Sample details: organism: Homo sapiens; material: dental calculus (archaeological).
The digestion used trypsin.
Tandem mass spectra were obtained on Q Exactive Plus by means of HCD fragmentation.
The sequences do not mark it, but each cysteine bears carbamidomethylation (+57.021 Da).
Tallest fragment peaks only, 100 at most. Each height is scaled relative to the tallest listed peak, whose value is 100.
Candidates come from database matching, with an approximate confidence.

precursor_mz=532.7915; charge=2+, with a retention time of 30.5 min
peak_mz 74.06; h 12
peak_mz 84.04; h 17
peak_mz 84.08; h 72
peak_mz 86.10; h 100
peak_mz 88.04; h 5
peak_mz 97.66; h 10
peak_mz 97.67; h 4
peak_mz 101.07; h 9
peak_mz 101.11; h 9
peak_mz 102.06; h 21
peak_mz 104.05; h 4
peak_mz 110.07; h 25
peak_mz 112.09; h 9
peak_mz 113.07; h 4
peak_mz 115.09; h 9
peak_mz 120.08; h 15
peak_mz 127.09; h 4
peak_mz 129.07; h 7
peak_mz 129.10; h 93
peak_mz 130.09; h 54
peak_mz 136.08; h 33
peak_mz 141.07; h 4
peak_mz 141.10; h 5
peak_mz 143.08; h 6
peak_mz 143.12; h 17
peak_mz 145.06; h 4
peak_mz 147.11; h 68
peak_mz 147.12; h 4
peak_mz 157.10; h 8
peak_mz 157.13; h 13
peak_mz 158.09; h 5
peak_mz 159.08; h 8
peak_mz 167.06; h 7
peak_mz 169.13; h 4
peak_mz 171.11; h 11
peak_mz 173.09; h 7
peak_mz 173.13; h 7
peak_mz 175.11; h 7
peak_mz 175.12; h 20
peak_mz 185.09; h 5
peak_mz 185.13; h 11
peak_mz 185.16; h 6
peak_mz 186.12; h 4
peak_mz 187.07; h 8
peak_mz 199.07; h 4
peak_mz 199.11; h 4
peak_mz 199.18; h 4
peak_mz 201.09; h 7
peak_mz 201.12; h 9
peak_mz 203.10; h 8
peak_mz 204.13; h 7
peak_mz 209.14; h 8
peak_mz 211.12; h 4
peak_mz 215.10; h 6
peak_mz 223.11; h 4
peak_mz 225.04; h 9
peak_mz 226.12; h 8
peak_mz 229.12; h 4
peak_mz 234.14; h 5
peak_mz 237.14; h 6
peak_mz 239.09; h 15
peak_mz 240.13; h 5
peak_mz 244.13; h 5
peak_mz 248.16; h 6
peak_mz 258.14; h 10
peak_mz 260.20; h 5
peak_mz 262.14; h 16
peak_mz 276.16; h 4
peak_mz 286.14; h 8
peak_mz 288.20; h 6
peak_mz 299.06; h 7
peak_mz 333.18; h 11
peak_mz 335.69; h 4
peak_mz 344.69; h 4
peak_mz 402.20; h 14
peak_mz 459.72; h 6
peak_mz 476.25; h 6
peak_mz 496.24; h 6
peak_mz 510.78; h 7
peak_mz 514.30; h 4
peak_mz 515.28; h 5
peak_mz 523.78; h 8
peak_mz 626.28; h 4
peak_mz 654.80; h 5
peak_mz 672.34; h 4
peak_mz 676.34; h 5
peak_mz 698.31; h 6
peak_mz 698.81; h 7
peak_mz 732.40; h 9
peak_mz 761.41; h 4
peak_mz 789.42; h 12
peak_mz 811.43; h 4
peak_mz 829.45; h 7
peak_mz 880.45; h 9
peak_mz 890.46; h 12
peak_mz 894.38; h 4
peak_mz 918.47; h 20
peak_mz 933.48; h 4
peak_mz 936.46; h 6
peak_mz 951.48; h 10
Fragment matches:
* 84.04 = imm(E-H2O)
* 84.08 = imm(K-NH3)
* 86.10 = imm(L/I)
* 101.11 = imm(K)
* 102.06 = imm(E)
* 112.09 = imm(R-NH3)
* 129.10 = y1-H2O
* 130.09 = y1-NH3
* 136.08 = imm(Y)
* 147.11 = y1
* 157.13 = a2
* 185.13 = b2
* 258.14 = y2-H2O
* 276.16 = y2
* 333.18 = y3
* 476.25 = y8++
* 496.24 = y4
* 523.78 = precursor-H2O++
* 732.40 = b6
* 789.42 = b7
* 880.45 = y7
* 918.47 = b8
* 933.48 = y8-H2O
* 951.48 = y8
ID: LAN(+0.98)RLYGEK (prob. 0.98)
Elemental formula: C47H77N13O15 | Calculated mass: 1063.5662 Da | Precursor error: +2.1 ppm | Bond coverage: 6 of 8 | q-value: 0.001 | Precursor neutral mass: 1063.568 Da